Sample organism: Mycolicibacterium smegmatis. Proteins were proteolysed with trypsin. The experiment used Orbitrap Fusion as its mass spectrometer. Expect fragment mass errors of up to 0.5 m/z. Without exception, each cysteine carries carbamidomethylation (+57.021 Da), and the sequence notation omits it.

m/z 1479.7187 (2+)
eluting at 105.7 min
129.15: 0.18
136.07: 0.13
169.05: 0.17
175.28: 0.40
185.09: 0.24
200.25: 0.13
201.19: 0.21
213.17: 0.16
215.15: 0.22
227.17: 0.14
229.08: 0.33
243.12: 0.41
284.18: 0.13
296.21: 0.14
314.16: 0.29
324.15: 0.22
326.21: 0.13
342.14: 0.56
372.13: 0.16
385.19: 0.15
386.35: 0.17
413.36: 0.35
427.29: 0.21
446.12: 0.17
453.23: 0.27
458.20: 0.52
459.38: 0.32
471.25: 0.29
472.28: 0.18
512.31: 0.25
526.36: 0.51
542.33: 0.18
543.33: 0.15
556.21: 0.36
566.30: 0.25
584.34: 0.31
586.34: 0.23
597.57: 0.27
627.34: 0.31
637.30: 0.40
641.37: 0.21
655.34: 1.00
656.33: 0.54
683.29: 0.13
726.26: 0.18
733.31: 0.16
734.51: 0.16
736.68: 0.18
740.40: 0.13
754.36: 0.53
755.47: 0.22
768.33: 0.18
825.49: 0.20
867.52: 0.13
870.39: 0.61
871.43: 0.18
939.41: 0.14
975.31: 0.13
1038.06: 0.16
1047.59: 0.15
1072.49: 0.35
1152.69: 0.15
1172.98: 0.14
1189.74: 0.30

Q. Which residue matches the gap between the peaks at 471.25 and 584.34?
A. The gap amounts to 113.09; the matching residue is leucine or isoleucine (L/I) at residue mass 113.08.

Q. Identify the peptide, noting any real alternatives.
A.
#1 ELVELAVLAESAGMDSATVSDHFQPWR [0.99]

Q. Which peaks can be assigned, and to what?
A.
m/z 655.34: b6
m/z 870.39: y6
m/z 342.14: b3
m/z 656.33: b6 M+1
m/z 754.36: b7
m/z 458.20: y3
m/z 243.12: b2
m/z 637.30: b6-H2O
m/z 175.28: y1
m/z 1072.49: y8
m/z 627.34: a6
m/z 584.34: b5
m/z 471.25: b4
m/z 314.16: a3
m/z 453.23: b4-H2O
m/z 566.30: b5-H2O
m/z 586.34: y4
m/z 215.15: a2
m/z 324.15: b3-H2O
m/z 755.47: b7 M+1
m/z 871.43: y6 M+1
m/z 733.31: y5
m/z 1152.69: y21++
m/z 867.52: b8

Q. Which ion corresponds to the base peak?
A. m/z 655.34, ion b6, the first 6 residues (ELVELA), charge 1+.

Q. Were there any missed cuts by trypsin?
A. The peptide contains none.